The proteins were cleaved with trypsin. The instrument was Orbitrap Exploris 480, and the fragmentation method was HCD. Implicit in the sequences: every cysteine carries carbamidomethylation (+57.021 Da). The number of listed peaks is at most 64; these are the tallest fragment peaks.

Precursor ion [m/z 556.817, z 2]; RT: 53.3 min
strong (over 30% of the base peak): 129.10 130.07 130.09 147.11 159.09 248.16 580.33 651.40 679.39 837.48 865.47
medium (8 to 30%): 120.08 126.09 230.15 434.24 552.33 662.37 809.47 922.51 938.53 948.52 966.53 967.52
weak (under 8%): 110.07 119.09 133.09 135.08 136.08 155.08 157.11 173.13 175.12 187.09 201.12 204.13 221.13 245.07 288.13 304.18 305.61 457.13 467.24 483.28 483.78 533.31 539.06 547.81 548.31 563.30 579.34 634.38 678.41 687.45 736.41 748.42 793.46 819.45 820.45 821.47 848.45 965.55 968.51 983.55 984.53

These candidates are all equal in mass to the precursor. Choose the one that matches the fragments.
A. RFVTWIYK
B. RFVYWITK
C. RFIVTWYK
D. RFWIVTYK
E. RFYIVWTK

Choice E, RFYIVWTK.

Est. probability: 99%
Assigned peaks:
- b5, 679.39
- immonium W, 159.09
- a6, 837.48
- y1, 147.11
- b6, 865.47
- y1-H2O, 129.10
- y2, 248.16
- b4, 580.33
- a5, 651.40
- y1-NH3, 130.09
- a7, 938.53
- b7, 966.53
- y3, 434.24
- a4, 552.33
- y2-H2O, 230.15
- immonium F, 120.08
- b7-H2O, 948.52
- b5-NH3, 662.37
- b3, 467.24
- b4-NH3, 563.30
- precursor-NH3 2+, 548.31
- precursor-H2O 2+, 547.81
- immonium Y, 136.08
- y4, 533.31
- b6-NH3, 848.45
- b2, 304.18
- int(WT), 288.13